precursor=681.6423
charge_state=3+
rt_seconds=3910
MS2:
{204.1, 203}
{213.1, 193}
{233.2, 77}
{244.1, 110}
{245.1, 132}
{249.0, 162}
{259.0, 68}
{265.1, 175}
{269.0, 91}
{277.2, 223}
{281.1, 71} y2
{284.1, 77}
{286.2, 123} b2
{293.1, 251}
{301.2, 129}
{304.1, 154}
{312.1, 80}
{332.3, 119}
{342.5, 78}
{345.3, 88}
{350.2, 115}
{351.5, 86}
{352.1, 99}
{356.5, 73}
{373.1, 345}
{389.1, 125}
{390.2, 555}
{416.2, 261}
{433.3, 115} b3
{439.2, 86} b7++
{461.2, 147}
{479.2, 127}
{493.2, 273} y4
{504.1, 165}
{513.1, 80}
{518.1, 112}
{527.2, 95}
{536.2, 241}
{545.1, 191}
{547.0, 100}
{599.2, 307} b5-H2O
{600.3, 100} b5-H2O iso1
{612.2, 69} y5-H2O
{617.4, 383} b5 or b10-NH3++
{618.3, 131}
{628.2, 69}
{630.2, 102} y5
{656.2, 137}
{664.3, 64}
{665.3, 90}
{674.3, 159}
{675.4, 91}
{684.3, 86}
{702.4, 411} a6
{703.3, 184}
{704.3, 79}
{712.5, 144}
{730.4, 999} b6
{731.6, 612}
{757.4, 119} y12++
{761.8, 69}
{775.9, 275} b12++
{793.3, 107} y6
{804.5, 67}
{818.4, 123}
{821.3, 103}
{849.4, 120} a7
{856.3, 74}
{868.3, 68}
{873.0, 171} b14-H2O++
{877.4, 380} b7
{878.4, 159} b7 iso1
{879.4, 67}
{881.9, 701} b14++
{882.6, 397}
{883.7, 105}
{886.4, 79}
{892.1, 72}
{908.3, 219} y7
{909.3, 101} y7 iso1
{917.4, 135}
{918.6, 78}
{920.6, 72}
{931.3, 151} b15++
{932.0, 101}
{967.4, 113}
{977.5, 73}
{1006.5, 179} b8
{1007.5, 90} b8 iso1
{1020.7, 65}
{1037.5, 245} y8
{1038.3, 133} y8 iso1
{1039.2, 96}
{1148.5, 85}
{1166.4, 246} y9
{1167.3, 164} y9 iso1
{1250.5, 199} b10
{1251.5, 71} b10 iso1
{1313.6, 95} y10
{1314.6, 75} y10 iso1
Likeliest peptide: ERFPSLFEEDYHPDVY, 99%
PTMs: none | Elemental formula: C95H127N21O30 | Explained intensity: 43% | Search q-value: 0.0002 | Specificity: one end was not made by the enzyme | Order not shown by the fragments: E1-R2, S5-L6, P13-D14

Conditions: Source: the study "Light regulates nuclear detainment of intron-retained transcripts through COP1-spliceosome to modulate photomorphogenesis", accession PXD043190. Organism of origin: Arabidopsis thaliana. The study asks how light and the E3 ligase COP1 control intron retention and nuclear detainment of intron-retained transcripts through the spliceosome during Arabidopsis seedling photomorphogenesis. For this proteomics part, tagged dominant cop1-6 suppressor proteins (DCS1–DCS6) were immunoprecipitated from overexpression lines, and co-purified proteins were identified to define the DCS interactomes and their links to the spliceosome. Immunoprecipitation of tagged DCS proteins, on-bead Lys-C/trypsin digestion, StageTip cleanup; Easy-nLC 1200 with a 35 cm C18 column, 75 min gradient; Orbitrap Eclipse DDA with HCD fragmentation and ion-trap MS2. Recorded for this sample: genotype: DCS6 overexpression (YFP tag); treatment: immunoprecipitation bait DCS6 (YFP tag). Cleavage enzyme: trypsin. Frag. method: HCD. Expect fragment mass errors of up to 0.5 m/z.